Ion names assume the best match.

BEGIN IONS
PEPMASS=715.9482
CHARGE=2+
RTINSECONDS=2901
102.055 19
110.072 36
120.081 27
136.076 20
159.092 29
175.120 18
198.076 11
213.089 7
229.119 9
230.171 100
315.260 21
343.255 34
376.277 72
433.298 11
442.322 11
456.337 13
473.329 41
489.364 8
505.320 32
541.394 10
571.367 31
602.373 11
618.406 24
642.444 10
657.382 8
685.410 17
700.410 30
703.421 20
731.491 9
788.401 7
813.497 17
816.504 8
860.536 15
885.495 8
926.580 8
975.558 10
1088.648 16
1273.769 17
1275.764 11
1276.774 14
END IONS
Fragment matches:
- immonium E, 102.055
- int. ID, 229.119
- cleaved tag, 230.171
- a1, 315.260
- b1, 343.255
- y1, 376.277
- b2, 456.337
- y2, 505.320
- b3, 571.367
- y3, 618.406
- b4, 700.410
- y4, 731.491
- b5, 813.497
- y5, 860.536
- b6, 926.580
- y6, 975.558
- y7, 1088.648
Best match: (tmt)-IIDEIIEK(tmt) 99%
Calculated mass: 1429.8798 Da
Precursor error: +1.4 ppm
Bonds covered: 7 of 7
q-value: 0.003
Species: Homo sapiens
Neutral mass: 1429.882 Da
Peptide ends: one end was not made by the enzyme

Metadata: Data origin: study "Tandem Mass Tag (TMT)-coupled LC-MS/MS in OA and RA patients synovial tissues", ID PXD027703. The sample analysed here came from Homo sapiens. Experimental condition: run type: fraction series; material: synovial tissue; mixed groups: rheumatoid arthritis pools and osteoarthritis pools; extract: high pH reversed-phase peptide fraction. The protein sample was treated with trypsin for digestion. Instrument: Q Exactive, HCD.